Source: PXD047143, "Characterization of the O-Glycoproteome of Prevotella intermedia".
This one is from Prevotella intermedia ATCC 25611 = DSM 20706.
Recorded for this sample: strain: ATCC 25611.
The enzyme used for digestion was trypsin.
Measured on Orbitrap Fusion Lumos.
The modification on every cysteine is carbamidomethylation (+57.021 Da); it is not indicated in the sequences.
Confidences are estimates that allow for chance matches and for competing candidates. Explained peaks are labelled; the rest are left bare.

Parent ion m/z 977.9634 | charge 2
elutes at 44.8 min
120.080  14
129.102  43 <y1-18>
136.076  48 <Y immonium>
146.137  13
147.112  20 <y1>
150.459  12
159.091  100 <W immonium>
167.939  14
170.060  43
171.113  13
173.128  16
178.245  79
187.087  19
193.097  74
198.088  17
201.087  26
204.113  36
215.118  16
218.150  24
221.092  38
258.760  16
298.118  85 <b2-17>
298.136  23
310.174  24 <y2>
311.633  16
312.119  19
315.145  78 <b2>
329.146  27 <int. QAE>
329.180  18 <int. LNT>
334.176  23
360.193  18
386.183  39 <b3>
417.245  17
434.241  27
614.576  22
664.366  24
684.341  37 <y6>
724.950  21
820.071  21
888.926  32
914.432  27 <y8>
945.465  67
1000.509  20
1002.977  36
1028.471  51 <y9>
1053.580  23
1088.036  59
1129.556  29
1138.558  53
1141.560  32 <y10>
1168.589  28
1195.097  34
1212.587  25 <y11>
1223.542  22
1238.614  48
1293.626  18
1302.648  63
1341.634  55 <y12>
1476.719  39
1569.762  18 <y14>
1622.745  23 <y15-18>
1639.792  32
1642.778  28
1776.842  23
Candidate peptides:
  WQAEVEALNTEAATMYK (99%)
Mods: none
Elemental formula: C86H131N21O29S
Precursor error: -1.0 ppm
Backbone bonds with an ion: 10 of 16
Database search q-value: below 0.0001
Residues the ladder does not order: W1-Q2, E4-V5, T10-E11, A12-M15